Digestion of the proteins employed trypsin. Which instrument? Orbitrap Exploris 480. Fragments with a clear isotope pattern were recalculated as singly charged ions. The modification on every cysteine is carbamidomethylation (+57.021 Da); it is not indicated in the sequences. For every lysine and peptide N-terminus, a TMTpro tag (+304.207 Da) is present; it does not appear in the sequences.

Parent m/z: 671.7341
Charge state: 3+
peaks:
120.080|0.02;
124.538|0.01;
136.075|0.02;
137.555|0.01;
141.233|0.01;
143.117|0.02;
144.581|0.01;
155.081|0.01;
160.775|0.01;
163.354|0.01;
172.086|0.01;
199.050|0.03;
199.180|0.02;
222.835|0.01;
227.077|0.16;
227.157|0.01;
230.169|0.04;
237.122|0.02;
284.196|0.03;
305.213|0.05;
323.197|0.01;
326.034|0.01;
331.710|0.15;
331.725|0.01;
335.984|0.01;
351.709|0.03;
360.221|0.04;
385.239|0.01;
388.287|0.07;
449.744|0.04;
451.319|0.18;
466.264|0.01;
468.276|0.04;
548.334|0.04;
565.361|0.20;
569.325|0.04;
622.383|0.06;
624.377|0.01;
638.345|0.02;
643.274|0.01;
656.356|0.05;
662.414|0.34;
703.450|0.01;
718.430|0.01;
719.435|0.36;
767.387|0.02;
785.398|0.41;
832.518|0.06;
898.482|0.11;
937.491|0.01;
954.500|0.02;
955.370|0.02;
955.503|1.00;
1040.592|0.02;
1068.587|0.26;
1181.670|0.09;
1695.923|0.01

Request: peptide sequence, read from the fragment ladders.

The precursor has m/z 671.7341 and charge 3+, which gives a neutral mass of 2012.180 Da.

y-ion series, C-terminus onward, starting at 19.018 (water plus a proton):
y1 451.319: +432.301 = K(+304.21)
y2 565.361: +114.042 = N
y3 662.414: +97.053 = P
y4 719.435: +57.021 = G
y5 832.518: +113.083 = L/I
Gap between the last y ion and the whole peptide (MH+): 1180.67 = a stretch of undetermined residues

Here is the b series, read from the N-terminus and starting from a proton (1.007):
b1 468.276: +467.269 = Y with the terminal +304.21
b2 569.325: +101.049 = T
b3 656.356: +87.031 = S
b4 785.398: +129.042 = E
b5 898.482: +113.084 = L/I
b6 955.503: +57.021 = G
b7 1068.587: +113.084 = L/I
b8 1181.670: +113.083 = L/I

The peptide YTSEIGIIIGPNK is the match, with a theoretical mass of 2012.180 Da. The ladders do not distinguish L from I.

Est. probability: 0.99
Labelled peaks:
  136.075 immonium Y
  155.081 int(GP)
  284.196 int(IGI)
  305.213 intact tag
  323.197 y3-NH3++
  331.710 y3++
  351.709 y4-NH3++
  360.221 y4++
  451.319 y1
  468.276 b1
  548.334 y2-NH3
  565.361 y2
  569.325 b2
  638.345 b3-H2O
  656.356 b3
  662.414 y3
  719.435 y4
  767.387 b4-H2O
  785.398 b4
  832.518 y5
  898.482 b5
  937.491 b6-H2O
  955.503 b6
  1040.592 a7
  1068.587 b7
  1181.670 b8